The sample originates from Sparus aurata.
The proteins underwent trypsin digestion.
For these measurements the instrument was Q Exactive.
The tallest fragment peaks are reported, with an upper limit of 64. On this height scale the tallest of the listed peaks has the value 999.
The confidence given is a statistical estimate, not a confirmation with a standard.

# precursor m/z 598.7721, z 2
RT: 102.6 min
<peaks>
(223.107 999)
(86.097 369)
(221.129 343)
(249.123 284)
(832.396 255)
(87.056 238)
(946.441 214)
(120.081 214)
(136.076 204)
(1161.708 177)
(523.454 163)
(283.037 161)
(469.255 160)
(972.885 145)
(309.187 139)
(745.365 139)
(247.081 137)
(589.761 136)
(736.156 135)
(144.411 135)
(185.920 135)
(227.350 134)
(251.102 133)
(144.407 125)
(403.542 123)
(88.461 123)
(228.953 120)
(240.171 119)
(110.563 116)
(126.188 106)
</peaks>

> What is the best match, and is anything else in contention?
SYNSFEFFR (confidence 99%)

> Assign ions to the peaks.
[(223.107, "a2"), (832.396, "y6"), (87.056, "imm. N"), (946.441, "y7"), (120.081, "imm. F"), (136.076, "imm. Y"), (469.255, "y3"), (745.365, "y5"), (589.761, "precursor-H2O++"), (251.102, "b2")]

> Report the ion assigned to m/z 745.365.
Peak m/z 745.365 -> y5: the last 5 residues (FEFFR), charge 1+.

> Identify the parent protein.
6-phosphofructo-2-kinase/fructose-2,6-bisphosphatase-like (LOC115584966, A0A671YZI7), residues 95 to 103; the same sequence is also encoded elsewhere (other genes: 1).